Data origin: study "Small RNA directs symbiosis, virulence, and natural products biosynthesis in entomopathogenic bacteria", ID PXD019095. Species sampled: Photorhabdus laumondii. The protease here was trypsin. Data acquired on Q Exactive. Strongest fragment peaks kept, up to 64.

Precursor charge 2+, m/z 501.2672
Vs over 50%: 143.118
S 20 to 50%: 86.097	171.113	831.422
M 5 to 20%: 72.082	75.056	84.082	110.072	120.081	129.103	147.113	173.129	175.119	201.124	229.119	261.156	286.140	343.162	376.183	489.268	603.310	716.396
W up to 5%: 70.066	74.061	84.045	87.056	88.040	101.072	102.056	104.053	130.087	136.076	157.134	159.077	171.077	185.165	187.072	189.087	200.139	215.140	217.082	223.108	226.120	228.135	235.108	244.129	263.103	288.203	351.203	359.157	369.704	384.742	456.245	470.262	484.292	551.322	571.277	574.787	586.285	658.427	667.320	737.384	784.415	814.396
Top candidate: GIDLNLDNK
P(correct): 99%
Modifications: none
Elemental formula: C42H72N12O16
Matched intensity: 72%
Protein match: DUF945 family protein (GPY51_03915, A0A6L9JGS7)
Order taken from the database: G1-I2
Interpreted peaks: Imm-K-NH3 (84.08), Imm-L/I (86.10), Imm-N (87.06), Imm-D (88.04), y1-H2O+ (129.10), y1-NH3+ (130.09), a2+ (143.12), y1+ (147.11), b2+ (171.11), internal LN-CO (200.14), internal ID-CO (201.12), internal LN (228.14), internal ID (229.12), y2-NH3+ (244.13), y2+ (261.16), b3+ (286.14), internal DLN (343.16), y3-NH3+ (359.16), y3+ (376.18), internal IDLN (456.25), y4+ (489.27), y5-NH3+ (586.29), y5+ (603.31), y6+ (716.40), y7-NH3+ (814.40), y7+ (831.42)